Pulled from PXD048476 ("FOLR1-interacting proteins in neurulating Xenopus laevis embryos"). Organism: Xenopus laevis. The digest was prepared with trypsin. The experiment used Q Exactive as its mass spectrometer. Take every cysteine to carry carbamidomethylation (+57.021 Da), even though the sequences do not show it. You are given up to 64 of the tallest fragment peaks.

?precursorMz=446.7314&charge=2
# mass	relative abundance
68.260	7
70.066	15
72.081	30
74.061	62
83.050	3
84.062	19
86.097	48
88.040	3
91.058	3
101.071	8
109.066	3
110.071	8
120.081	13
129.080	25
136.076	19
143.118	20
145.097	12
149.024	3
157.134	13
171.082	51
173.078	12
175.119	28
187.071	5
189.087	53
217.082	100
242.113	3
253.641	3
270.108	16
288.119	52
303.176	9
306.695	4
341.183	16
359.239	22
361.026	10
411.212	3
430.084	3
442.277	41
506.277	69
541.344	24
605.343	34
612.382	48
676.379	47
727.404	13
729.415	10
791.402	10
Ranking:
- TDAVM(ox)ALR, 0.99
Formula: C36H65N11O13S
Theoretical neutral mass: 891.4484 Da
Error: -0.2 ppm
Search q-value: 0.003
Observed mass: 891.448 Da
Specificity: one end was not made by the enzyme
Stretches of unproven order: A6-L7
Fragment assignments: 217.082 -> b2, 506.277 -> y4, 74.061 -> a1, 189.087 -> a2, 288.119 -> b3, 86.097 -> immonium L/I, 612.382 -> y6-CH4SO, 676.379 -> y6, 442.277 -> y4-CH4SO, 605.343 -> y5, 72.081 -> immonium V, 175.119 -> y1, 541.344 -> y5-CH4SO, 359.239 -> y3, 270.108 -> b3-H2O, 727.404 -> y7-CH4SO, 791.402 -> y7, 303.176 -> y5++, 187.071 -> internal DA, 88.040 -> immonium D, 253.641 -> y4++